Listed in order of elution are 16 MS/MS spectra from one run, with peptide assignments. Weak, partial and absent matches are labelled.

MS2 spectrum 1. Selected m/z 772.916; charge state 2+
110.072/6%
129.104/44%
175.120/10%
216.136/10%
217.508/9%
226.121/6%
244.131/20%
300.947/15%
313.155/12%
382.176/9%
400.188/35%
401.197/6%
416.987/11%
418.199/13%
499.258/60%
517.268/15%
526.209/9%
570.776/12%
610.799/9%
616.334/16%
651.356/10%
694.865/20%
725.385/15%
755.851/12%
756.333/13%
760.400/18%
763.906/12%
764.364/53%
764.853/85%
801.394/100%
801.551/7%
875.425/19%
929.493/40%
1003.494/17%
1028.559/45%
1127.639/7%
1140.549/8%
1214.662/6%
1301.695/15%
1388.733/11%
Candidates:
* (cam)-VSSSVVKPNNEATR (prob. 90%)
Peak identities: a1 129.10, y1 175.12, a2 216.14, b2-H2O 226.12, b2 244.13, b3-H2O 313.16, b4-H2O 400.19, y7^2+ 401.20, b4 418.20, b5-H2O 499.26, b5 517.27, b6 616.33, y12^2+ 651.36, y13^2+ 694.87, precursor-H2O^2+ 763.91, y7 801.39, y8 929.49, y9 1028.56, y10 1127.64, y11 1214.66, y12 1301.70, y13 1388.73

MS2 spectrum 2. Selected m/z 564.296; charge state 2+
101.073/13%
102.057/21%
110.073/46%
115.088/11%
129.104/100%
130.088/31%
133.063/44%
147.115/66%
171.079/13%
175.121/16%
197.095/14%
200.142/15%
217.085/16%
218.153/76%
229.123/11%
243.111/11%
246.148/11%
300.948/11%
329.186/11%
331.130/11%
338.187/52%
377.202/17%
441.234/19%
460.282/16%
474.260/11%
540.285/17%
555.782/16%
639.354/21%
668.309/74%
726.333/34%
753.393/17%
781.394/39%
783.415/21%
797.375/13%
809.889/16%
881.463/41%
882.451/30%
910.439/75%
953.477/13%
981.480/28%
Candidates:
* RIEDGD(-h2o)IEAK (prob. 15%)
* RIED(-h2o)GDIEAK (prob. 15%)
* RIE(-h2o)DGDIEAK (prob. 5%)
Peak identities (top candidate): imm(E) 102.06, y1-H2O 129.10, y1-NH3 130.09, y1 147.12, y2-H2O 200.14, y2 218.15, y3-H2O 329.19, y4 460.28, precursor-NH3^2+ 555.78, b6 668.31, b7 781.39, b8 910.44, y9-H2O 953.48, b9 981.48

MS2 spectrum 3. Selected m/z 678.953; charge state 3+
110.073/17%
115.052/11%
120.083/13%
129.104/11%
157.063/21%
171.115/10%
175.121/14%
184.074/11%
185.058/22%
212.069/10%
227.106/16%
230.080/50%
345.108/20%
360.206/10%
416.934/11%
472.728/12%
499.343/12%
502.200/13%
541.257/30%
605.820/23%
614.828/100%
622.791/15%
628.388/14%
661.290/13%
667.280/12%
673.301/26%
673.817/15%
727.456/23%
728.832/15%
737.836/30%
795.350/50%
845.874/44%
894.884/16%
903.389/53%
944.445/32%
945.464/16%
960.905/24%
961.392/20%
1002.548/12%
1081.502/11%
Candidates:
* NN(deam)DTDETYHGFENHQGR (prob. 90%)
* N(deam)NDTDETYHGFENHQGR (prob. 5%)
Peak identities (top candidate): imm(H) 110.07, imm(F) 120.08, y1 175.12, b2-H2O 212.07, b2 230.08, b3 345.11, y3 360.21, y8^2+ 472.73, y9^2+ 541.26, y10^2+ 622.79, y12-H2O^2+ 728.83, y12^2+ 737.84, y13^2+ 795.35, y14^2+ 845.87, y15-NH3^2+ 894.88, y15^2+ 903.39, y8 944.45, y16^2+ 960.91, y9 1081.50

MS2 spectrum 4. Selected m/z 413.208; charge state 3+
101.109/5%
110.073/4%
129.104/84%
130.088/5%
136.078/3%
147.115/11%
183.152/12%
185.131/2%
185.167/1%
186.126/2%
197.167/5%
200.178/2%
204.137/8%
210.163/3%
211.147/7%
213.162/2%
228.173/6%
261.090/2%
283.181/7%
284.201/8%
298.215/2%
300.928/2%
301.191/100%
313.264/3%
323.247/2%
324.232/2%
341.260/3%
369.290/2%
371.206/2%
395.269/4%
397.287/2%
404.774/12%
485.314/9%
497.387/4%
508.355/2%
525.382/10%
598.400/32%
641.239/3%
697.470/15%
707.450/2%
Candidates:
* YN(-nh3)GHGELLHSK (prob. 25%)
Peak identities: imm(H) 110.07, y1-NH3 130.09, imm(Y) 136.08, y1 147.12, b2 261.09, y3 371.21, b6 641.24

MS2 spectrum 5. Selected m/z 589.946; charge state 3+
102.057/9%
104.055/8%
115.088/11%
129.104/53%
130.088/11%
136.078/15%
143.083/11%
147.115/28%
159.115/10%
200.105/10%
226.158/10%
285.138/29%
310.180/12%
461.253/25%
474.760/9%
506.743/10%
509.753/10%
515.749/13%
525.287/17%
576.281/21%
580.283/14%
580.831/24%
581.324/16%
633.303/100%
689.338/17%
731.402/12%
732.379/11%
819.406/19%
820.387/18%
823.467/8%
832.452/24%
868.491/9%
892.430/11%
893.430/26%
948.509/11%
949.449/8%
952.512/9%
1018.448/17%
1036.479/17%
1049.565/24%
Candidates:
* KGEM(ox)INMESVGN(deam)GQTR (prob. 85%)
Peak identities: imm(E) 102.06, imm(M) 104.06, y4 461.25, y5 576.28, y6 633.30, b6 689.34, y7 732.38, y8 819.41, b7 820.39, b9-H2O 1018.45

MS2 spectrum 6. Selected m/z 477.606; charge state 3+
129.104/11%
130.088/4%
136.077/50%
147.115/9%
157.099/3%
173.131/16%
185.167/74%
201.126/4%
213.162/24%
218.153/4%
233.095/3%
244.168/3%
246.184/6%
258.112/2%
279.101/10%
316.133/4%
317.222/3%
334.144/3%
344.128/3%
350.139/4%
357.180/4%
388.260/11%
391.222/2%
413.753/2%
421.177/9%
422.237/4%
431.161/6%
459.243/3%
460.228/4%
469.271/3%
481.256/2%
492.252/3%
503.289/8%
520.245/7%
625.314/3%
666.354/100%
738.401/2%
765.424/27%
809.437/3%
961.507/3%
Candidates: no reliable match

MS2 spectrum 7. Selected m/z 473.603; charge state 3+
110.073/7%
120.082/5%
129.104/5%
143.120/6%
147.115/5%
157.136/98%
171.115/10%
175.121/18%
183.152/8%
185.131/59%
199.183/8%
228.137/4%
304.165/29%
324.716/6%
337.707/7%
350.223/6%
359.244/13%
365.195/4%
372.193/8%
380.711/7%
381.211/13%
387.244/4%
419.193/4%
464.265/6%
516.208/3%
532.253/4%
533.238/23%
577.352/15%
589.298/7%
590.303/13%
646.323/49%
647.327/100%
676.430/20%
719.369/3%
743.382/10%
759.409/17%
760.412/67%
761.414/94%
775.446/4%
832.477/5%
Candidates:
* IVHLNVPINN(deam)ER (prob. 98%)
Peak identities: imm(H) 110.07, y1 175.12, y2 304.17, b3 350.22, int(HLN) 365.20, y6^2+ 372.19, b7^2+ 387.24, y3 419.19, int(VHLN) 464.27, y4-NH3 516.21, y4 533.24, b5 577.35, y5 646.32, y6 743.38

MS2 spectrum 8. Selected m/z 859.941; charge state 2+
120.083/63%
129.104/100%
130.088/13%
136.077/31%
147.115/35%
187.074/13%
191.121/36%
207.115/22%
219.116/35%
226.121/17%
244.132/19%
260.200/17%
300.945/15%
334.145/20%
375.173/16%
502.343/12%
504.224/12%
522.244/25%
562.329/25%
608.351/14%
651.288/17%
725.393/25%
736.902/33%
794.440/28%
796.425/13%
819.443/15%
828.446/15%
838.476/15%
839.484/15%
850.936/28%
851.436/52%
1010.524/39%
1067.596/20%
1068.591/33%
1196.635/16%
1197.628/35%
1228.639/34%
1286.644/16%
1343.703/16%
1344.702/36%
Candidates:
* MDKFETQLYSSQLK isolated at M+1 (prob. 99%)
Peak identities: imm(F) 120.08, y1-H2O 129.10, y1-NH3 130.09, imm(Y) 136.08, y1 147.12, y2 260.20, b3 375.17, b4 522.24, y5 562.33, b5 651.29, y6 725.39, y7 838.48, y7 M+1 839.48, y9 1067.60, y9 M+1 1068.59, y10 1196.64, y10 M+1 1197.63, y11 1343.70, y11 M+1 1344.70

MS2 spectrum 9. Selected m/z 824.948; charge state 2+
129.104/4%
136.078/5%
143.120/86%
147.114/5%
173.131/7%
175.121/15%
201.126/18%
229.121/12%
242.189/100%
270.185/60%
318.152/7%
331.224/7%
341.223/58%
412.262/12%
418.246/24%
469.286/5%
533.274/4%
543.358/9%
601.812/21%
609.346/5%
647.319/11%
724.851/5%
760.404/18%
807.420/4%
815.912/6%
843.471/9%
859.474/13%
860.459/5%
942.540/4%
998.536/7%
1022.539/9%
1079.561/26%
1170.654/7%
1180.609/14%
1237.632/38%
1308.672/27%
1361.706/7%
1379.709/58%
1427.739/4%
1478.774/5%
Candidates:
* (cam)-IVAAGTGYVLNDGSVR (prob. 85%)
Peak identities: imm(Y) 136.08, a1 143.12, y1 175.12, a2 242.19, b2 270.19, b3 341.22, b4 412.26, y4 418.25, b5 469.29, y5 533.27, b7-H2O 609.35, y6 647.32, y7 760.40, y8 859.47, y9 1022.54, y10 1079.56, y11 1180.61, y12 1237.63, y13 1308.67, y14-H2O 1361.71, y14 1379.71, y15 1478.77

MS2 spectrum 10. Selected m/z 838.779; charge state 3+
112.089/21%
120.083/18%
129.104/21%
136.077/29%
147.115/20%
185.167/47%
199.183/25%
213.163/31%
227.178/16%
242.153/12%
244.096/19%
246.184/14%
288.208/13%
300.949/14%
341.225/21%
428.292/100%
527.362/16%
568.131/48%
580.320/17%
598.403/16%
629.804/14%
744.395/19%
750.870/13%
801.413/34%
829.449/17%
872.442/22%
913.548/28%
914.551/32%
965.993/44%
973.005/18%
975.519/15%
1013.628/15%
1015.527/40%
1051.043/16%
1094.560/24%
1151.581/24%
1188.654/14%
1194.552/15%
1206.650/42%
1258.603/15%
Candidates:
* VLNSAVAN(-nh3)AENNFSLDREDLIVK (prob. 10%)
* VLNSAVANAEN(-nh3)NFSLDREDLIVK (prob. 10%)
* VLNSAVANAENN(-nh3)FSLDREDLIVK (prob. 10%)
Peak identities (top candidate): imm(R-NH3) 112.09, imm(F) 120.08, y1-H2O 129.10, y1 147.12, a2 185.17, b2 213.16, int(AVA) 242.15, y2 246.18, y17^2+ 965.99, y18^2+ 1015.53, y19^2+ 1051.04, y20^2+ 1094.56, y21^2+ 1151.58

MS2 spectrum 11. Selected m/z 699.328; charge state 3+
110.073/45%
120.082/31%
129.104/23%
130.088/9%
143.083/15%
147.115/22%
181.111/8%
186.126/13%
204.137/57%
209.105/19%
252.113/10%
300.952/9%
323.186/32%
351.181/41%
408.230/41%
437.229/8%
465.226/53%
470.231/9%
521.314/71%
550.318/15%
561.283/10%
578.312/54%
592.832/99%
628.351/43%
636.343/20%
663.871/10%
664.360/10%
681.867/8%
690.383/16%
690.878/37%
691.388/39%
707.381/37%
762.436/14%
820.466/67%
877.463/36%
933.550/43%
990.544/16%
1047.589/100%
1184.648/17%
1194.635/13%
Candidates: not identified

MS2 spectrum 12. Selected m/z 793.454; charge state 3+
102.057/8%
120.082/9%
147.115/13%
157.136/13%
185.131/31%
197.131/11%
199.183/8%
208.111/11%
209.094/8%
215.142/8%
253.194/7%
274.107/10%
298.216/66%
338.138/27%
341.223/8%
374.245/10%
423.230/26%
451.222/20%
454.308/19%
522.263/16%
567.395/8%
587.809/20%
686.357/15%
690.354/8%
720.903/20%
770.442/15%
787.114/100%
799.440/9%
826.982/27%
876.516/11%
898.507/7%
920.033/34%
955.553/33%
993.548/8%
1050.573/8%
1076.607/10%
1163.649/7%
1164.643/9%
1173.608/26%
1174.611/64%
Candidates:
* QPEIASVLVGASRPEQLIDNIK isolated at M+1 (prob. 90%)
Peak identities: imm(E) 102.06, y1 147.12, int(IA-CO) 157.14, int(IA) 185.13, b2-H2O 208.11, b2-NH3 209.09, b3-NH3 338.14, int(LVGA) 341.22, y3 374.25, b4-NH3 451.22, b5-NH3 522.26, y13^2+ 720.90, y14^2+ 770.44, precursor-H2O^3+ 787.11, y15^2+ 826.98, y16^2+ 876.52, y17^2+ 920.03, y18^2+ 955.55, b19-H2O^2+ 993.55, b20-H2O^2+ 1050.57, y20^2+ 1076.61

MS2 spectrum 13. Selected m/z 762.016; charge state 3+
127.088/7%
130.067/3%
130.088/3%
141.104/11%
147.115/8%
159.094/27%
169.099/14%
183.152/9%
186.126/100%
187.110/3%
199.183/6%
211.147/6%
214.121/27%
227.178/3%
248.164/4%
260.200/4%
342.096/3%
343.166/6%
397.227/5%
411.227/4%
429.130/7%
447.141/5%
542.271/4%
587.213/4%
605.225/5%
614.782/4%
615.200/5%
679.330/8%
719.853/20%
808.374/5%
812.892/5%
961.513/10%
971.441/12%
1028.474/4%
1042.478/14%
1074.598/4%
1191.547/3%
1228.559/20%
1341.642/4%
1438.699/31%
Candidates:
* NVEDN(deam)SWPIWAYEHMYTK (prob. 85%)
* NVEDNSWPIWAYEHMYTK isolated at M+1 (prob. 10%)
Peak identities (top candidate): y1-NH3 130.09, y1 147.12, imm(W) 159.09, int(PI-CO) 183.15, a2 186.13, int(PI) 211.15, b2 214.12, y2 248.16, b3 343.17, int(WPI) 397.23, y3 411.23, int(EDN(deam)S) 447.14, y4 542.27, y9^2+ 614.78, y5 679.33, y11^2+ 719.85, y6 808.37, y12^2+ 812.89, y7 971.44, y8 1042.48, y9 1228.56, y10 1341.64, y11 1438.70

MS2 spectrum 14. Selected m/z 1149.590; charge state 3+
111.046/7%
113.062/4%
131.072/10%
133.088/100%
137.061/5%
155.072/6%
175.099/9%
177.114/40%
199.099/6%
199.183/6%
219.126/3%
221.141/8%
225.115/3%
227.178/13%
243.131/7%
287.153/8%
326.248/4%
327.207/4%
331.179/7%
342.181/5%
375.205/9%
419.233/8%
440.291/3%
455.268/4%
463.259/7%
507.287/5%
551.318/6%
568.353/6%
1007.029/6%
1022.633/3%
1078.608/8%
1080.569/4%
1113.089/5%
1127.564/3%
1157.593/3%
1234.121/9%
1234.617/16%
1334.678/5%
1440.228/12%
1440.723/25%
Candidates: no confident match

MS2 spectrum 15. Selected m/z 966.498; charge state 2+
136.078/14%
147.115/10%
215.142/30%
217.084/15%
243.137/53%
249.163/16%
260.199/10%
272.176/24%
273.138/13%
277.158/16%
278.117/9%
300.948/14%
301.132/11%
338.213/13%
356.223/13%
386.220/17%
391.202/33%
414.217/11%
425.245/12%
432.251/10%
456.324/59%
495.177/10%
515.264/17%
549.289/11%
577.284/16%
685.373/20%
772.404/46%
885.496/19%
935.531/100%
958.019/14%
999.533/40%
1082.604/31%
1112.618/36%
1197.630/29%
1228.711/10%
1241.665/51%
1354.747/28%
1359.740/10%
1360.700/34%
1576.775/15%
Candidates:
* ELLSEYDFPGD(-h2o)DIPVLK (prob. 45%)
* ELLSEYDFPGDD(-h2o)IPVLK (prob. 45%)
Peak identities (top candidate): imm(Y) 136.08, y1 147.12, a2 215.14, int(SE) 217.08, b2 243.14, y2 260.20, b3-H2O 338.21, b3 356.22, b4-H2O 425.25, y4 456.32, int(SEYD) 495.18, y9 935.53, y10 1082.60, y11 1197.63, y12 1360.70, y14 1576.78

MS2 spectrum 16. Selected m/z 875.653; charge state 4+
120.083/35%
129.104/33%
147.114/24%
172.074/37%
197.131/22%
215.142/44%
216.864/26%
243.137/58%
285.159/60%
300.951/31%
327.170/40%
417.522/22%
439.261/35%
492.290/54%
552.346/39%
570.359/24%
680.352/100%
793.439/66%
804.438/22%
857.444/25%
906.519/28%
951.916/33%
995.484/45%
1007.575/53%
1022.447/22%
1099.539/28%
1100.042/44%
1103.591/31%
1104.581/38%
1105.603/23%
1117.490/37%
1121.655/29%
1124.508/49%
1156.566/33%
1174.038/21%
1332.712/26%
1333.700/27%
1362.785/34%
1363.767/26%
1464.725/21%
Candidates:
* QSGVSEFSTTEISMLPQAEMALEGDDLATFEK + a calcium ion in place of two protons (+37.947 Da) (site open) (prob. 40%)
Peak identities: imm(F) 120.08, y1-H2O 129.10, y1 147.11, y17^2+ 951.92, y9 995.48, y20^2+ 1117.49, y10 1124.51, y21^2+ 1174.04

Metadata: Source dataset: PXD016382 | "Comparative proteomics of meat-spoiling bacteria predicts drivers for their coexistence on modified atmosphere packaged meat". Protease: trypsin. Which instrument and fragmentation? Q Exactive HF-X and HCD.